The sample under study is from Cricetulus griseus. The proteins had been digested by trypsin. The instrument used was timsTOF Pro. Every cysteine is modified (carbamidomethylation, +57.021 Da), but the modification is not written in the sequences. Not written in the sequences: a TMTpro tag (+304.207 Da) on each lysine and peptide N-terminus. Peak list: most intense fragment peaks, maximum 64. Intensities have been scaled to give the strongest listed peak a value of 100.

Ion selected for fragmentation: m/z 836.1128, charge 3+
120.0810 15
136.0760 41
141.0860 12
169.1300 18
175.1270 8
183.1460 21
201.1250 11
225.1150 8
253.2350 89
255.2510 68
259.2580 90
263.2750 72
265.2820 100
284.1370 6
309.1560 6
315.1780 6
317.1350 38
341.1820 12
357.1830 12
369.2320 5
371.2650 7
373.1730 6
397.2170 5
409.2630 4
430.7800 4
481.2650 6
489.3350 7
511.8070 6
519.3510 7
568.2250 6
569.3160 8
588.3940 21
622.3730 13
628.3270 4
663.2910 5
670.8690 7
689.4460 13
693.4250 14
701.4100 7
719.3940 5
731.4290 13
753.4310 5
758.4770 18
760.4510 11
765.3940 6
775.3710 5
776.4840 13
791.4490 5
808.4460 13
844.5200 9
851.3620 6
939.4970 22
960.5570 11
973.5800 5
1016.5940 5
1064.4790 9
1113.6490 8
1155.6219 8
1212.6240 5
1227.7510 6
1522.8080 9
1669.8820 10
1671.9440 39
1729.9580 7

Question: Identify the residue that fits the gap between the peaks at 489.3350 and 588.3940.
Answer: Gap: 99.0590 | Match: valine (V) | Residue mass: 99.0684

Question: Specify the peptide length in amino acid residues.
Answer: 18 amino acid residues.

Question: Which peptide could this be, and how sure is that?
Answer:
- LAVTSYTDIADLMDAGNK (prob. 99%)

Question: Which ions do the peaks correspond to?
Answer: 136.0760 is Y immonium | 489.3350 is b2 | 588.3940 is b3 | 622.3730 is y3 | 689.4460 is b4 | 693.4250 is y4 | 758.4770 is b5-H2O | 776.4840 is b5 | 808.4460 is y5 | 939.4970 is y6 | 1155.6219 is b8

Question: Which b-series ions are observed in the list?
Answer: b2, b3, b4, b5 and b8.

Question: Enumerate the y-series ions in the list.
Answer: y3, y4, y5 and y6.

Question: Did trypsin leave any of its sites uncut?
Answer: No.

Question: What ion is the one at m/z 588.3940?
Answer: Assignment for m/z 588.3940: b3, i.e. the first 3 residues (LAV), charge 1+.